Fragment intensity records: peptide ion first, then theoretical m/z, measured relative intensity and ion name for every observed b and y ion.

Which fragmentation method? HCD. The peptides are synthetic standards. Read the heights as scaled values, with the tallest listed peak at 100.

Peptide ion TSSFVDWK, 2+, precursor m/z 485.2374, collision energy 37
147.113 35 y1
189.087 23 b2
333.192 100 y2
448.219 34 y3
547.287 22 y4
694.356 14 y5
781.388 23 y6
868.420 8 y7

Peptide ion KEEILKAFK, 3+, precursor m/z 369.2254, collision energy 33
147.113 82 y1
183.113 5 y3^2+
247.160 5 y4^2+
258.145 13 b2
294.181 82 y2
303.702 5 y5^2+
360.244 5 y6^2+
365.218 100 y3
371.229 5 b6^2+
387.187 31 b3
424.766 3 y7^2+
480.282 21 b8^2+
489.287 5 y8^2+
493.313 62 y4
500.271 26 b4
606.397 36 y5
613.356 10 b5
719.481 13 y6
848.524 3 y7

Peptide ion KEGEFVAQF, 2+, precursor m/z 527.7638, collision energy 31
166.086 69 y1
258.145 8 b2
294.145 14 y2
345.676 6 b6^2+
365.182 5 y3
444.209 10 b4
591.277 57 b5
690.346 100 b6
761.383 61 b7
889.441 19 b8

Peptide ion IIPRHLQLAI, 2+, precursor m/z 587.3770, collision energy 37
132.102 13 y1
203.139 10 y2
227.175 23 b2
365.740 4 b6^2+
429.769 25 b7^2+
474.293 2 y8^2+
480.329 6 b4
486.311 3 b8^2+
617.388 16 b5
694.425 2 y6
730.472 16 b6
850.526 2 y7
858.531 25 b7
947.578 100 y8
971.615 4 b8
1042.652 2 b9
1060.663 4 y9

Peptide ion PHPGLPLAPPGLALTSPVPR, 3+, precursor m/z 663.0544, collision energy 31
175.119 10 y1
186.124 1 y3^2+
234.650 2 y4^2+
235.119 16 b2
272.172 17 y2
300.169 8 b6^2+
356.711 2 b7^2+
371.240 1 y3
389.193 1 b4
392.229 3 b8^2+
440.756 4 b9^2+
468.293 17 y4
502.277 16 b5
517.793 4 b11^2+
554.330 10 y11^2+
555.325 21 y5
574.335 11 b12^2+
599.330 3 b6
602.856 100 y12^2+
609.853 11 b13^2+
638.375 2 y13^2+
656.373 35 y6
666.395 1 b14^2+
712.414 8 b7
769.457 21 y7
783.451 51 b8
840.494 18 y8
953.578 2 y9
1010.599 7 y10
1034.578 5 b11
1107.652 23 y11
1204.705 7 y12
1218.699 3 b13